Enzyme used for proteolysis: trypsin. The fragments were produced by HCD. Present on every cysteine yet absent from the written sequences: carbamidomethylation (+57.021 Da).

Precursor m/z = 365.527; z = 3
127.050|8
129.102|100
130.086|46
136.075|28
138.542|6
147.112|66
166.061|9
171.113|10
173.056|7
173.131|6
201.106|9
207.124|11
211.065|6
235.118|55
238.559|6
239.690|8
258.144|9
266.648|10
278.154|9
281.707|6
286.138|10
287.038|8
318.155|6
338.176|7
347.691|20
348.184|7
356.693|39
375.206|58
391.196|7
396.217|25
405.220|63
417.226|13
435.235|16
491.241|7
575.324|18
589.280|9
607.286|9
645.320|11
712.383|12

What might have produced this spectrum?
{"IGDPHTVPMK": "99%"}

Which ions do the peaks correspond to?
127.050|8 ?
129.102|100 y1-H2O
130.086|46 y1-NH3
136.075|28 ?
138.542|6 ?
147.112|66 y1
166.061|9 ?
171.113|10 b2
173.056|7 internal GD
173.131|6 ?
201.106|9 ?
207.124|11 internal PH-CO
211.065|6 ?
235.118|55 internal PH
238.559|6 ?
239.690|8 ?
258.144|9 a3
266.648|10 ?
278.154|9 y2
281.707|6 ?
286.138|10 b3
287.038|8 ?
318.155|6 ?
338.176|7 ?
347.691|20 y6-H2O²⁺
348.184|7 y6-NH3²⁺
356.693|39 y6²⁺
375.206|58 y3
391.196|7 ?
396.217|25 y7-H2O²⁺
405.220|63 y7²⁺
417.226|13 ?
435.235|16 internal PHTV
491.241|7 y9²⁺
575.324|18 y5
589.280|9 ?
607.286|9 ?
645.320|11 ?
712.383|12 y6

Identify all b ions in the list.
b2 and b3.

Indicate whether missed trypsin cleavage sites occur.
No site was missed.

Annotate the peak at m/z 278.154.
The peak at m/z 278.154 is the ion y2, which here means the last 2 residues (MK), charge 1+.